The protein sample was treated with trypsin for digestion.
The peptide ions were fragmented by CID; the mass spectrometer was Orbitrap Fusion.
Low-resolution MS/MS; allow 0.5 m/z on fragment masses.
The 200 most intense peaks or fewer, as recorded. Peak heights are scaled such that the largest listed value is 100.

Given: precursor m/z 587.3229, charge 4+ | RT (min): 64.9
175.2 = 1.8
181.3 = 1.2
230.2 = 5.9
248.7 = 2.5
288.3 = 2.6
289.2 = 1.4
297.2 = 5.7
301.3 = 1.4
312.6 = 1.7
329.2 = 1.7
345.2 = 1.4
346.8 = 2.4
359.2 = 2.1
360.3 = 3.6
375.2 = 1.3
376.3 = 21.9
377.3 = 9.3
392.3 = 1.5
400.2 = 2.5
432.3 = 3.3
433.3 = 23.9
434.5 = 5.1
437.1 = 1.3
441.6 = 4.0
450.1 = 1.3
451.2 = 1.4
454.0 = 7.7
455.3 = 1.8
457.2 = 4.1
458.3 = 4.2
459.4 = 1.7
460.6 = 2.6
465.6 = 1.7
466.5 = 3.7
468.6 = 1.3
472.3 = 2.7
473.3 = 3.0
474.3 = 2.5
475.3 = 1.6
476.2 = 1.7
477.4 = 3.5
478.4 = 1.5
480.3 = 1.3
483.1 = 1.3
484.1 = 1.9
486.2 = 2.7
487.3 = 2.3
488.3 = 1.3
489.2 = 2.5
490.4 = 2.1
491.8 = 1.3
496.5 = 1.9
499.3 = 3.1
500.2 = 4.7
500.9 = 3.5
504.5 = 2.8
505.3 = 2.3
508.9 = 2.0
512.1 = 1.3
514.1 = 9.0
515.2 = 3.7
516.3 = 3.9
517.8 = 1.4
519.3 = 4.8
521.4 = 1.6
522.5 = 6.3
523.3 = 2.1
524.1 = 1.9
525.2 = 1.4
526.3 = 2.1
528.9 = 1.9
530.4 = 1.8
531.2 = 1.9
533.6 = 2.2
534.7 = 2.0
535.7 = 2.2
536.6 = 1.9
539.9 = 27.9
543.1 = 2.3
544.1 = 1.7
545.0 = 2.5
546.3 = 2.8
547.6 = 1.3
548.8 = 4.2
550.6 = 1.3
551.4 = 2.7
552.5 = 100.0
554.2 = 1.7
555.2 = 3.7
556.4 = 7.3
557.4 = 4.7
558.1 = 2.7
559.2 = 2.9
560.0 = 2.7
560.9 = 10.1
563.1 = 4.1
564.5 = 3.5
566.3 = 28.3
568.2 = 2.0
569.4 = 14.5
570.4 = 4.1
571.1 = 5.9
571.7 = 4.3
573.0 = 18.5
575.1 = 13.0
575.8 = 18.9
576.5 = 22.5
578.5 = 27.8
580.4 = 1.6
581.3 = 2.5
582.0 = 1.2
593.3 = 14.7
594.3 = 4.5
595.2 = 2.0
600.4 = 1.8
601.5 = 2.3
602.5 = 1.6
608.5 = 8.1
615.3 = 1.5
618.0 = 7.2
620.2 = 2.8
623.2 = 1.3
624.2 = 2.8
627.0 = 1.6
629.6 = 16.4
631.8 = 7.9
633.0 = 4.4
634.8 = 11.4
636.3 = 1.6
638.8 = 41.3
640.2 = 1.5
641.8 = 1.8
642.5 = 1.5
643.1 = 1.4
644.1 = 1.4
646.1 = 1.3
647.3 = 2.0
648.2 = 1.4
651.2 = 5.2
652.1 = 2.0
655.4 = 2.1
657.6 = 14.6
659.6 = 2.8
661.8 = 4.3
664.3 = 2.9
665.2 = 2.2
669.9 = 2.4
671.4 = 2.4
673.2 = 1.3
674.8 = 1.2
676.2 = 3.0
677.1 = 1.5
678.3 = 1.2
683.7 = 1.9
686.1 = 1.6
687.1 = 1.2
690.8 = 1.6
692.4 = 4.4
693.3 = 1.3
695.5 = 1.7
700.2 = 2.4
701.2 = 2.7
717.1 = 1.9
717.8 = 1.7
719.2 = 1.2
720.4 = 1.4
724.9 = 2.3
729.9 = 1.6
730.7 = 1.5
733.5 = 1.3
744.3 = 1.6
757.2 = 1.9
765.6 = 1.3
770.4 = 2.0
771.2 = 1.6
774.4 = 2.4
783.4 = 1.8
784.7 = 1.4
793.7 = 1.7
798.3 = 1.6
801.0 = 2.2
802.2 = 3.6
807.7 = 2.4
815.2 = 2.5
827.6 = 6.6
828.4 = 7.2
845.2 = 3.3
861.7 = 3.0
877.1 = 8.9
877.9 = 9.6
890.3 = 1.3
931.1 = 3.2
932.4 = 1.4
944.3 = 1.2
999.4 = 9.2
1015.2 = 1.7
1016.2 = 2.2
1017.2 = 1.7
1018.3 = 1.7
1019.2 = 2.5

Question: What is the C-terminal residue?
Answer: The residue is lysine (K).

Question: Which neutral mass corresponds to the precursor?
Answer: It is 2345.262 Da, since (m/z − 1.00728) × 4 gives that value.

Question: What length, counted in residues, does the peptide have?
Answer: 15 residues long.

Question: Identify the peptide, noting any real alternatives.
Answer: [TMT6plex]-SHLGPK[TMT6plex]PFGC[Carbamidomethyl]DVC[Carbamidomethyl]GK[TMT6plex] - 99%

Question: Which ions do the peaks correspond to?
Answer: 376.3: y1; 433.3: y2; 593.3: y3; 692.4: y4; 634.8: y9++; 539.9: b6++; 514.1: b10+++; 552.5: b11+++; 877.9: b12++; 638.8: b13+++; 575.1: y11+++ or y3-H2O; 594.3: y3 13C; 693.3: y4 13C

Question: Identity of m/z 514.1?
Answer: What appears at m/z 514.1 is b10+++, namely the first 10 residues (SHLGPKPFGC), charge 3+.

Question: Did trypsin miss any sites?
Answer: No missed cleavages.

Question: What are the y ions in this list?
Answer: y1, y2, y3, y4 and y9.

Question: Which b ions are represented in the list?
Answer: b6, b10, b11, b12 and b13.